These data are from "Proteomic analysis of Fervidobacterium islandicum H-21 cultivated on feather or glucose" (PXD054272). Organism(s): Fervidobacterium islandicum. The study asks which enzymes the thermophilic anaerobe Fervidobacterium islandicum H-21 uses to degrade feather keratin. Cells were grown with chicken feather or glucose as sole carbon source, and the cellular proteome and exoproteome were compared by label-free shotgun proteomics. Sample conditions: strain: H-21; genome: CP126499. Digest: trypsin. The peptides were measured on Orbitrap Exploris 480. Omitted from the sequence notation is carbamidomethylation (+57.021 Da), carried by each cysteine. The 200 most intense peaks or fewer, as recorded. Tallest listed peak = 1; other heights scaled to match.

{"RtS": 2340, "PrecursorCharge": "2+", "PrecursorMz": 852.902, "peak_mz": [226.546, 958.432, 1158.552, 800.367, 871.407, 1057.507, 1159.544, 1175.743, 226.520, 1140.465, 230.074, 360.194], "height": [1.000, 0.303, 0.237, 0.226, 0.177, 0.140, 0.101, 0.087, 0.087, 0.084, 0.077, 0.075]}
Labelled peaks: 360.194 (y3); 800.367 (y7); 871.407 (y8); 958.432 (y9); 1057.507 (y10); 1158.552 (y11)
Candidate: FADNVTVSAPNNDNAR
Confidence: strong
Backbone bonds with an ion: 6 of 15; Taxon: Fervidobacterium islandicum; Measured neutral mass: 1703.789 Da; Specificity: one end was not made by the enzyme; Residues the ladder does not order: F1-V5, P10-D13, N14-R16